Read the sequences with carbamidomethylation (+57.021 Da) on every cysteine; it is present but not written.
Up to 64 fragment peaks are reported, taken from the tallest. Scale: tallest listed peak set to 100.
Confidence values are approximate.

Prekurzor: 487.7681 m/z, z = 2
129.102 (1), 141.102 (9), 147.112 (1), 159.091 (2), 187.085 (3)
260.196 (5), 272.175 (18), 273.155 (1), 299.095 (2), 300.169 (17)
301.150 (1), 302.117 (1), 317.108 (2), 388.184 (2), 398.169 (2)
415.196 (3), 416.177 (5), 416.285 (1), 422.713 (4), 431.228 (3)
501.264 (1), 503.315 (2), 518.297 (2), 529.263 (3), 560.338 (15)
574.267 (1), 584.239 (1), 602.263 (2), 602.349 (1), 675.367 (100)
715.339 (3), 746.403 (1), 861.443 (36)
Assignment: LWDGSGVIK - 0.99
Calculated monoisotopic mass: 973.5233 Da | Intensity explained: 85% | Backbone bonds with an ion: 7 of 8 | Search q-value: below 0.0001 | Precursor neutral mass: 973.522 Da | Order taken from the database: G6-V7
Identified fragments: 675.367 y(7); 861.443 y(8); 272.175 a(2); 300.169 b(2); 560.338 y(6); 260.196 y(2); 422.713 y(8)-NH3²⁺; 715.339 b(7); 431.228 y(8)²⁺; 415.196 b(3); 159.091 imm W; 503.315 y(5); 317.108 int. DGSG; 416.285 y(4); 147.112 y(1); 301.150 int. GSGV; 129.102 y(1)-H2O

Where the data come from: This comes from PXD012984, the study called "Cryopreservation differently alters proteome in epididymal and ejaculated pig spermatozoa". Sample source (organism): Sus scrofa domesticus. Sample conditions: material: spermatozoa. The peptides result from digestion with trypsin. Analysis was carried out on TripleTOF 5600.